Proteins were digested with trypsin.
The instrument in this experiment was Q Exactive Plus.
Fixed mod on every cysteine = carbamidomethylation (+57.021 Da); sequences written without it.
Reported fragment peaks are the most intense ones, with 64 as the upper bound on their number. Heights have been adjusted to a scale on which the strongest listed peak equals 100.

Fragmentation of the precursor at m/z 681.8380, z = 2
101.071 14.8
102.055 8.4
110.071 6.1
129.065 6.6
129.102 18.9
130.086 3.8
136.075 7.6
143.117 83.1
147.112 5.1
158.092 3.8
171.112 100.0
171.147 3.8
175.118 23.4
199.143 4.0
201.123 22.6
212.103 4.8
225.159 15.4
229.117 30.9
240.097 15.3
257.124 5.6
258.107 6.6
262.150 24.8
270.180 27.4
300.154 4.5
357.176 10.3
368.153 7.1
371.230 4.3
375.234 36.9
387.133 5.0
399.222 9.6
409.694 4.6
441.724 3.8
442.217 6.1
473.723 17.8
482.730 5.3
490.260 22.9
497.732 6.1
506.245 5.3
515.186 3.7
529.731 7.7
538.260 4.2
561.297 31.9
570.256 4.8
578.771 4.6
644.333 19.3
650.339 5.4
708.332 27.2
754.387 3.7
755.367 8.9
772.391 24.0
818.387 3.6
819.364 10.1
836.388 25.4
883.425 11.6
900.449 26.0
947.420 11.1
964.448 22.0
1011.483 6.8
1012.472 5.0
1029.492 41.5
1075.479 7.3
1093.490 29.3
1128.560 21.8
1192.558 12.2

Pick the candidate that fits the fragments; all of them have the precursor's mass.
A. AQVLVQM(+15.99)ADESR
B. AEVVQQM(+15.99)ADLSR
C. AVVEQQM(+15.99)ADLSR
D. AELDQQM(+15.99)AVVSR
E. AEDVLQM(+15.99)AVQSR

C, which is AVVEQQM(+15.99)ADLSR. The counts of b and y ions that match are 2 for A, 11 for B, 14 for C, 2 for D and 2 for E.

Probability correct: 0.99
Labelled peaks: 101.071 is immonium Q, 102.055 is immonium E, 143.117 is a2, 158.092 is y1-NH3, 171.112 is b2, 171.147 is int(VV-CO), 175.118 is y1, 199.143 is int(VV), 201.123 is int(LS), 229.117 is int(VE), 240.097 is int(EQ-H2O), 257.124 is int(QQ), 258.107 is int(EQ), 262.150 is y2, 270.180 is b3, 300.154 is int(ADL), 357.176 is int(VEQ), 371.230 is a4, 375.234 is y3, 399.222 is b4, 409.694 is y7-H2O++, 473.723 is y8-H2O++, 482.730 is y8++, 490.260 is y4, 561.297 is y5, 644.333 is y6-CH4SO, 708.332 is y6, 772.391 is y7-CH4SO, 818.387 is y7-H2O, 819.364 is y7-NH3, 836.388 is y7, 900.449 is y8-CH4SO, 947.420 is y8-NH3, 964.448 is y8, 1029.492 is y9-CH4SO, 1075.479 is y9-H2O, 1093.490 is y9, 1128.560 is y10-CH4SO, 1192.558 is y10